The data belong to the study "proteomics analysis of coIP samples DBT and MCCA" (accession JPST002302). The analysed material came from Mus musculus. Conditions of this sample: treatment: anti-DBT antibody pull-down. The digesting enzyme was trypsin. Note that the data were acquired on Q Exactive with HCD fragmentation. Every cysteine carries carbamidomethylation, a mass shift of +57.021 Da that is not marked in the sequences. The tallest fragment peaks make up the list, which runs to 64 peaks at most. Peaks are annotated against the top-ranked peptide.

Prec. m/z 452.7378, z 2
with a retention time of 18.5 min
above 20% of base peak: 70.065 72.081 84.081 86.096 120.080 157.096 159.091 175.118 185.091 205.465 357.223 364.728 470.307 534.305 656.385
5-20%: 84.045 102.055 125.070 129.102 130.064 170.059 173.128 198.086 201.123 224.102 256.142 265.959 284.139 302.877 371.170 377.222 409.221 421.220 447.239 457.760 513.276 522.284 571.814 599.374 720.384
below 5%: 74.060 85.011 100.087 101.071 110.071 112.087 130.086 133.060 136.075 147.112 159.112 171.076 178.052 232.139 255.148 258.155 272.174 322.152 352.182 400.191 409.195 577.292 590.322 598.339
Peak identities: 70.065 (immonium P), 72.081 (immonium V), 86.096 (immonium L/I), 112.087 (immonium R-NH3), 157.096 (a2), 159.091 (immonium W), 175.118 (y1), 185.091 (b2), 256.142 (internal-PW-CO), 258.155 (y2-CH4SO), 284.139 (internal-PW), 322.152 (y2), 352.182 (y5-NH3^2+), 357.223 (y3-CH4SO), 371.170 (b3), 377.222 (y6-CH4SO^2+), 409.221 (y6^2+), 421.220 (y3), 470.307 (y4-CH4SO), 534.305 (y4), 656.385 (y5-CH4SO), 720.384 (y5)
Candidate sequences:
  SPWLVM[Oxidation]R | 0.99
Calculated mass: 903.4637 Da; Explained intensity: 61%; Backbone bonds with an ion: 6 of 6; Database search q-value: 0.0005